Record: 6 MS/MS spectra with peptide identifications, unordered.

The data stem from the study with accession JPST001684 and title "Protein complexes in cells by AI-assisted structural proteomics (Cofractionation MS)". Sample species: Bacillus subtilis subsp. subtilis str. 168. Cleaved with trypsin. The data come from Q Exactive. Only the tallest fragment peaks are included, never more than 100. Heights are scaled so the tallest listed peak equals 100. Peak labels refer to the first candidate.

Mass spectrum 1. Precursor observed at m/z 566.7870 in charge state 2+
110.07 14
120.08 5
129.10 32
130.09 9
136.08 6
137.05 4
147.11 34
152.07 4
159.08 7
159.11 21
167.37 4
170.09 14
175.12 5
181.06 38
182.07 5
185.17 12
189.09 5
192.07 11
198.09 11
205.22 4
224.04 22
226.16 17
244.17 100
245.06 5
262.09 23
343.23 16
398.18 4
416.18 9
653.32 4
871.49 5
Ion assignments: 147.11 is y1, 244.17 is y2, 343.23 is y3, 871.49 is y8, 262.09 is b2, 129.10 is y1-H2O, 130.09 is y1-NH3, 226.16 is y2-H2O, 198.09 is b2-CH4SO, 245.06 is b2-NH3, 416.18 is int(NTEA)
Interpretation: NM[Oxidation]NTEAIVPK
Certainty: very likely
Formula: C47H81N13O17S | Precursor mass error: +0.0 ppm | Matched intensity: 58% | Protein: L-asparaginase 1 (ansA, P26900) | Measured neutral mass: 1131.559 Da

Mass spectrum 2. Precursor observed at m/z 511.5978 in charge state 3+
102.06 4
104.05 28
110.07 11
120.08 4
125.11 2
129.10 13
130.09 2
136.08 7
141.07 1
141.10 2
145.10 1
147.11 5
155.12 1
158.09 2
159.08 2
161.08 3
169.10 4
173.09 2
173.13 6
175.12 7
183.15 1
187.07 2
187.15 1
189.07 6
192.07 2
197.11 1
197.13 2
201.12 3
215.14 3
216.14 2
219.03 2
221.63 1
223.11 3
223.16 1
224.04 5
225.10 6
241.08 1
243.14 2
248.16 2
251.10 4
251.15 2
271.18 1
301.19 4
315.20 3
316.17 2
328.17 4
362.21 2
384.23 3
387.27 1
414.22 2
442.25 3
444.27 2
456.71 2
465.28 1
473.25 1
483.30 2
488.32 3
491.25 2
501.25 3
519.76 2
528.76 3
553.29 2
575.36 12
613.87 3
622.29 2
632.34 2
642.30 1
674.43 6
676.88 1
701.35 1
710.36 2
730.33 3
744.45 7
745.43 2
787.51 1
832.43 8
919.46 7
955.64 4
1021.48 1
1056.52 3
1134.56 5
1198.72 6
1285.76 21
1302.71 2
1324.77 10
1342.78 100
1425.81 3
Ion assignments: 147.11 is y1, 248.16 is y2, 362.21 is y3, 491.25 is y4, 622.29 is y5, 832.43 is y7, 919.46 is y8, 1056.52 is y9, 528.76 is y9²⁺, 710.36 is y12²⁺, 201.12 is b2, 129.10 is y1-H2O, 130.09 is y1-NH3, 173.09 is y3-NH3²⁺, 519.76 is y9-H2O²⁺, 701.35 is y12-H2O²⁺, 173.13 is a2, 414.22 is int(YIH), 501.25 is int(SYIH), 102.06 is imm. E, 104.05 is imm. M, 110.07 is imm. H, 136.08 is imm. Y
Interpretation: LSYIHSPLMENTK
Certainty: near certain
Formula: C68H109N17O21S | Precursor mass error: +0.7 ppm | Matched intensity: 29% | Protein: HTH-type transcriptional regulator CysL (cysL, P39647) | Measured neutral mass: 1531.772 Da

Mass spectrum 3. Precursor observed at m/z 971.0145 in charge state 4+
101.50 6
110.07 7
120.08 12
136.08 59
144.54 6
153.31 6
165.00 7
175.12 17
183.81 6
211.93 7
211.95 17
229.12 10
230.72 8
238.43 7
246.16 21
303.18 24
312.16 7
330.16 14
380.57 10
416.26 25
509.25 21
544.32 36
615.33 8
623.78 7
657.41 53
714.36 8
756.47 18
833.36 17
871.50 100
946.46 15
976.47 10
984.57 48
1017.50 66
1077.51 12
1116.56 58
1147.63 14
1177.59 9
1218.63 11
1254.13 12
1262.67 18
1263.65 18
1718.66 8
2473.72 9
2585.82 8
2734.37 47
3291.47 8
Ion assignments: 175.12 is y1, 246.16 is y2, 303.18 is y3, 416.26 is y4, 544.32 is y5, 657.41 is y6, 756.47 is y7, 871.50 is y8, 984.57 is y9, 1147.63 is y10, 1262.67 is y11, 833.36 is b7, 946.46 is b8, 1017.50 is b9, 509.25 is b9²⁺, 1116.56 is b10, 615.33 is b11²⁺, 2734.37 is b25, 120.08 is b2-NH3²⁺, 714.36 is b13-H2O²⁺, 229.12 is int(DL), 330.16 is int(ISE), 110.07 is imm. H, 136.08 is imm. Y
Interpretation: RVADEFDLAVISEIVTPAHIEEALDYIDVIQIGAR
Certainty: very likely
Formula: C174H278N44O56 | Precursor mass error: +0.8 ppm | Matched intensity: 78% | Protein: Protein AroA(G) (aroA, P39912) | Measured neutral mass: 3880.029 Da

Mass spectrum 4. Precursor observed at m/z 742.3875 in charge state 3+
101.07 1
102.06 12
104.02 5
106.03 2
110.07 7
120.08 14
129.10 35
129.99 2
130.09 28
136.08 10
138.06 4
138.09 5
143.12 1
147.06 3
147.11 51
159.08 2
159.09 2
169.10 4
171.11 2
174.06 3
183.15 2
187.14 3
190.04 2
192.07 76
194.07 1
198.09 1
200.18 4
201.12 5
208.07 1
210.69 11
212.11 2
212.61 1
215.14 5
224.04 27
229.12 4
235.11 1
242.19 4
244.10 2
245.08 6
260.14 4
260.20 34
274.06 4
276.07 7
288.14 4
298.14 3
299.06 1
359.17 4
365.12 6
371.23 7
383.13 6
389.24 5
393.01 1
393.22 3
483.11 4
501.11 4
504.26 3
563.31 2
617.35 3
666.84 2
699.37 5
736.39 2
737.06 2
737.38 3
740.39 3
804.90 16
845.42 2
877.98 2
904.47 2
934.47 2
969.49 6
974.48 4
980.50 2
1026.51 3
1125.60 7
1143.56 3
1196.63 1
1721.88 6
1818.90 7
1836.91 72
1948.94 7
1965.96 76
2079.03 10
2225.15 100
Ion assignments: 147.11 is y1, 260.20 is y2, 389.24 is y3, 504.26 is y4, 617.35 is y5, 980.50 is y8, 1143.56 is y9, 699.37 is y17³⁺, 393.22 is b6²⁺, 666.84 is b11²⁺, 740.39 is b12²⁺, 804.90 is b13²⁺, 1721.88 is b14, 1836.91 is b15, 1965.96 is b16, 2079.03 is b17, 129.10 is y1-H2O, 130.09 is y1-NH3, 242.19 is y2-H2O, 371.23 is y3-H2O, 1818.90 is b15-H2O, 1948.94 is b16-NH3, 974.48 is b16-H2O²⁺, 102.06 is a1, 215.14 is a2, 736.39 is prec-H2O³⁺, 2225.15 is prec, 201.12 is int(SI), 229.12 is int(LD), 235.11 is int(SF), 245.08 is int(DE), 120.08 is imm. F, 136.08 is imm. Y
Interpretation: ELRTERPSIYSFELDEIK
Certainty: near certain
Formula: C99H157N25O33 | Precursor mass error: +1.4 ppm | Matched intensity: 68% | Protein: Probable dual-specificity RNA methyltransferase RlmN (rlmN, O34617) | Measured neutral mass: 2224.141 Da

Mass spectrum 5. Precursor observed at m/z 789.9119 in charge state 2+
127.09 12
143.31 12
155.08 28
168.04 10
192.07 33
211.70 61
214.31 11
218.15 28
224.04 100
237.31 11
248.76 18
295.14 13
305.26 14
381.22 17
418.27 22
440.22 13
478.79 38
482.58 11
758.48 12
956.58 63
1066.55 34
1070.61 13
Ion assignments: 218.15 is y2, 381.22 is y3, 1066.55 is y9, 155.08 is b2, 295.14 is b4-H2O, 127.09 is a2
Interpretation: GPASSIGDLC[+71.0371]LIYAK
Certainty: very likely
Protein: Flagellum-specific ATP synthase (fliI, P23445) | Measured neutral mass: 1577.809 Da

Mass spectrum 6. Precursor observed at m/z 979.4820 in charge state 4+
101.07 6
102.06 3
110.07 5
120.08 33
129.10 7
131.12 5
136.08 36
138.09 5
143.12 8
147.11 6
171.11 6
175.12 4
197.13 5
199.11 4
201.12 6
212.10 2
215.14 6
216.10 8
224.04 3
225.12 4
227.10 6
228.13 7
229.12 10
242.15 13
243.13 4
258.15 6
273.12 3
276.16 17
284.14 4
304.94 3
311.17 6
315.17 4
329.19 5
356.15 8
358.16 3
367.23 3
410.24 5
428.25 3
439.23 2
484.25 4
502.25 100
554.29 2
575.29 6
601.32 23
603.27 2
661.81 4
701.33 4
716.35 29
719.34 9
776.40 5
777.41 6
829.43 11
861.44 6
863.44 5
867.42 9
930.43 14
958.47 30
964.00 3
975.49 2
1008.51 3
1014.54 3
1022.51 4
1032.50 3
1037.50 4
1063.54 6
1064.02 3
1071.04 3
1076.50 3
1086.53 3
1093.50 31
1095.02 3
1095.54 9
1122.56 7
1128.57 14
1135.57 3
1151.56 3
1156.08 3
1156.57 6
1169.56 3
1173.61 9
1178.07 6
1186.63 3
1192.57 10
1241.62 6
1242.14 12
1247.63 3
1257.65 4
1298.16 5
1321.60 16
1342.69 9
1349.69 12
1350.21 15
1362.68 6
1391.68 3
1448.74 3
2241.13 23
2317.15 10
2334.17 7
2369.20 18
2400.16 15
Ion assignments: 147.11 is y1, 276.16 is y2, 502.25 is y4, 601.32 is y5, 716.35 is y6, 829.43 is y7, 958.47 is y8, 1128.57 is y10, 861.44 is y15²⁺, 975.49 is y17²⁺, 2334.17 is y20, 228.13 is b3, 315.17 is b4, 428.25 is b5, 575.29 is b6, 719.34 is b8, 930.43 is b10, 1093.50 is b11, 1192.57 is b12, 1321.60 is b13, 129.10 is y1-H2O, 258.15 is y2-H2O, 484.25 is y4-H2O, 2317.15 is y20-NH3, 410.24 is b5-H2O, 701.33 is b8-H2O, 101.07 is a2, 143.12 is int(GI-CO), 171.11 is int(GI), 197.13 is int(VP), 199.11 is int(PE-CO), 201.12 is int(SL), 212.10 is int(PN), 215.14 is int(EL-CO), 216.10 is int(QS), 225.12 is int(EL-H2O), 227.10 is int(PE), 229.12 is int(VE), 242.15 is int(QI), 243.13 is int(EL), 356.15 is int(PEE), 358.16 is int(EID), 102.06 is imm. E, 110.07 is imm. H, 120.08 is imm. F, 136.08 is imm. Y
Interpretation: AGVSLM[Oxidation]GSPNYVELFQQQIDHIQSQGIEIDVPEEK
Certainty: near certain
Formula: C171H268N44O59S | Precursor mass error: -1.4 ppm | Matched intensity: 65% | Protein: Putative esterase YitV (yitV, P70948) | Measured neutral mass: 3913.899 Da